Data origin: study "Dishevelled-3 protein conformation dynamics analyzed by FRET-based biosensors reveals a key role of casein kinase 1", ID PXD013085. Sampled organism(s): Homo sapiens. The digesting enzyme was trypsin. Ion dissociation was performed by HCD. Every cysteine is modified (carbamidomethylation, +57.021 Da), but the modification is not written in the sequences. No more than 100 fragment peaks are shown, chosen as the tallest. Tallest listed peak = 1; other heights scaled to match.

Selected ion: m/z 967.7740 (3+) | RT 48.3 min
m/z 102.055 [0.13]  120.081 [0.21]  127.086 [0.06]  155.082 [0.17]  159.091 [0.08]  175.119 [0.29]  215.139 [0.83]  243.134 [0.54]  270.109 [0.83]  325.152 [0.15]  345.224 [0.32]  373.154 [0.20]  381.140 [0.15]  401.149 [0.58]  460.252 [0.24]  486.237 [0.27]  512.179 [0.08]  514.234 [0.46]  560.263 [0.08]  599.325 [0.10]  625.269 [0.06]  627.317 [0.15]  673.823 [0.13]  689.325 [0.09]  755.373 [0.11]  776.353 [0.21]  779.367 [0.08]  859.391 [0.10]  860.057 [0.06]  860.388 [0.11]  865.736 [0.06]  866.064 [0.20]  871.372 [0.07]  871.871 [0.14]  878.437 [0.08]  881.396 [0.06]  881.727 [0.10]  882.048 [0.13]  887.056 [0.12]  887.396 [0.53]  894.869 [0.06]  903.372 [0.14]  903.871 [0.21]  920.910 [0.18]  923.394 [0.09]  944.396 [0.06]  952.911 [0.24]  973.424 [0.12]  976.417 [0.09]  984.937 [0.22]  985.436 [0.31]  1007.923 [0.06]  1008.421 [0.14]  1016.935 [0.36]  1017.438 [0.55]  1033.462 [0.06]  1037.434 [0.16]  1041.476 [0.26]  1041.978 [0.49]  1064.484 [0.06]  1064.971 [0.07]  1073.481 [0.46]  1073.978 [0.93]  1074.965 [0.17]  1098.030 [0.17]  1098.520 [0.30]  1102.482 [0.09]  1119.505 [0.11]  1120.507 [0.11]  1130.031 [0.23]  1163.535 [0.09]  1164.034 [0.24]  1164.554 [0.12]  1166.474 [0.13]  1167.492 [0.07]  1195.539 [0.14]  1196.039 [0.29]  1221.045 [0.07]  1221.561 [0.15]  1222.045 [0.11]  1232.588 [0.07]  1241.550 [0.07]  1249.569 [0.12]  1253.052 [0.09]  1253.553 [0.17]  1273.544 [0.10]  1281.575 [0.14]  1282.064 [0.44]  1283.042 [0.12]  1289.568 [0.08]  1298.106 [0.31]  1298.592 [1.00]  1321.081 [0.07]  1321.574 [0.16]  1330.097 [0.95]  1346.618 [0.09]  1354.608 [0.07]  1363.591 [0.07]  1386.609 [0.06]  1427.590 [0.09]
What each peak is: 175.12 -> y1; 345.22 -> y3; 460.25 -> y4; 689.33 -> y6; 776.35 -> y7; 923.39 -> y8; 1037.43 -> y9; 1166.47 -> y10; 1427.59 -> y12; 903.37 -> y15++; 952.91 -> y16++; 1016.94 -> y17++; 1073.48 -> y18++; 1130.03 -> y19++; 1195.54 -> y20++; 1253.05 -> y21++; 1281.58 -> y22++; 1330.10 -> y23++; 243.13 -> b2; 859.39 -> y8-CH4SO; 1102.48 -> y10-CH4SO; 1363.59 -> y12-CH4SO; 871.37 -> y15-CH4SO++; 894.87 -> y15-NH3++; 920.91 -> y16-CH4SO++; 944.40 -> y16-NH3++; 984.94 -> y17-CH4SO++; 1007.92 -> y17-H2O++; 1008.42 -> y17-NH3++; 1041.48 -> y18-CH4SO++; 1064.48 -> y18-H2O++; 1064.97 -> y18-NH3++; 1098.03 -> y19-CH4SO++; 1163.54 -> y20-CH4SO++; 1249.57 -> y22-CH4SO++; 1321.08 -> y23-H2O++; 1321.57 -> y23-NH3++; 625.27 -> b6-H2O; 215.14 -> a2; 270.11 -> int(PGD); 401.15 -> int(PGDM); 514.23 -> int(PGDML); 627.32 -> int(PGDMLL); 102.06 -> imm. E; 120.08 -> imm. F; 903.87 -> y15++ iso1; 985.44 -> y17-CH4SO++ iso1; 1017.44 -> y17++ iso1; 1041.98 -> y18-CH4SO++ iso1; 1073.98 -> y18++ iso1; 1164.03 -> y20-CH4SO++ iso1; 1196.04 -> y20++ iso1; 1253.55 -> y21++ iso1
Candidate peptides: {"IEPGDMLLQVNEINFENM(+15.99)SNDDAVR plus a sodium ion in place of a proton (+21.982 Da), site not determined": "good"}
From protein: Segment polarity protein dishevelled homolog DVL-3 (DVL3, Q92997); Protein's organism: Homo sapiens; Neutral mass: 2900.300 Da